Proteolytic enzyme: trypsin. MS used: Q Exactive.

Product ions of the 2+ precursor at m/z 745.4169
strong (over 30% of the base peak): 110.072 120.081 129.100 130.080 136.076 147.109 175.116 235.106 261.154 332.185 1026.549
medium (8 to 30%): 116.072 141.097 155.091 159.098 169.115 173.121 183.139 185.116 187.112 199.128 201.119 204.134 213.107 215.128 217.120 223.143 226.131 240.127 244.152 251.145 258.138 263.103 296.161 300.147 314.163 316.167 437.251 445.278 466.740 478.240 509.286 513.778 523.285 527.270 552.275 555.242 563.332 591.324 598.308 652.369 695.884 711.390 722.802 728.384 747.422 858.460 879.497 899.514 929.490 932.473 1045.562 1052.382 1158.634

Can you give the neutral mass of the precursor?
Subtract 1.00728 from the m/z and multiply the result by 2: 1488.819 Da.

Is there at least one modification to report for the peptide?
No, there is none to report.

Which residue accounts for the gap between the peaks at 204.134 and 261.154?
Here the gap is 57.020, a match for glycine (G) with its residue mass of 57.021.

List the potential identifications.
VSGPHLHFGILAGGK, probability 0.99

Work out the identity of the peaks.
imm. H = 110.072; imm. F = 120.081; y3 = 261.154; y2 = 204.134; b9^2 = 466.740; y9 = 899.514; y14^2 = 695.884; b10 = 1045.562; b7 = 728.384; b9 = 932.473; a6 = 563.332; y5 = 445.278; b6 = 591.324; b10^2 = 523.285; b5 = 478.240; y13^2 = 652.369; b11 = 1158.634

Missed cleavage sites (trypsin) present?
None were missed.

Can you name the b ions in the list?
b5, b6, b7, b9, b10 and b11.